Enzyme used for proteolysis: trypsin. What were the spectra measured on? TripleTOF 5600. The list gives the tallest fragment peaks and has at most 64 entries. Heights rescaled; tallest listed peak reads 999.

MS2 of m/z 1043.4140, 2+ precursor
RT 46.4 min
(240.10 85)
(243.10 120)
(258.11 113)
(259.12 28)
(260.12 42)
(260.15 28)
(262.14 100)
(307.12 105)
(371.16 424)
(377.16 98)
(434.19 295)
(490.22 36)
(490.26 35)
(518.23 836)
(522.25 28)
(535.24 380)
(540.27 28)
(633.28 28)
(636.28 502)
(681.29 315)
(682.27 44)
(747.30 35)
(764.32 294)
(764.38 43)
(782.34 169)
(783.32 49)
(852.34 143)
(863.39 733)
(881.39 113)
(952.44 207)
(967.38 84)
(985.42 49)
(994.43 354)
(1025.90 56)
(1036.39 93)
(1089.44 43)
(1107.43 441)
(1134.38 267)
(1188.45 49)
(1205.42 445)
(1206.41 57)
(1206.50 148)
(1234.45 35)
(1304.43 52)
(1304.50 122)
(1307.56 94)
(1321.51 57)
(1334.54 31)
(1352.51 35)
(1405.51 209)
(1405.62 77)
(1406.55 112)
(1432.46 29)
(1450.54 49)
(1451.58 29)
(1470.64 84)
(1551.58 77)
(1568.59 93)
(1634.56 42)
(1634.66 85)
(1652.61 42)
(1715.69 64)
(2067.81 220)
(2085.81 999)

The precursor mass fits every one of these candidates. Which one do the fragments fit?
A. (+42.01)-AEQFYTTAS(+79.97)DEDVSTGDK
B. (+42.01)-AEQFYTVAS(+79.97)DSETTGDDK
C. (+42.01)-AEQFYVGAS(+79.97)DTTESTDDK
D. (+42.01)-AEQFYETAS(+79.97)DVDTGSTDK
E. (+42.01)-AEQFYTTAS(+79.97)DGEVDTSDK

B - (+42.01)-AEQFYTVAS(+79.97)DSETTGDDK. How many b and y ions match? 10 for A, 25 for B, 9 for C, 8 for D and 10 for E.

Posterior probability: 99%
Explained peaks:
mz,ion
243.10,b2
262.14,y2
371.16,b3
377.16,y3
434.19,y4
518.23,b4
535.24,y5
636.28,y6
681.29,b5
764.32,b6-H2O
782.34,b6
852.34,y8
863.39,b7-H2O
881.39,b7
952.44,b8
967.38,y9
994.43,parent-H3PO4++
1036.39,y10-H3PO4
1107.43,y11-H3PO4
1134.38,y10
1205.42,y11
1206.50,y12-H3PO4
1234.45,b10
1304.50,y12
1307.56,y13-H3PO4
1321.51,b11
1405.51,y13
1450.54,b12
1470.64,y14-H3PO4
1551.58,b13
1568.59,y14
1634.66,b14-H2O
1652.61,b14
1715.69,y15
2085.81,parent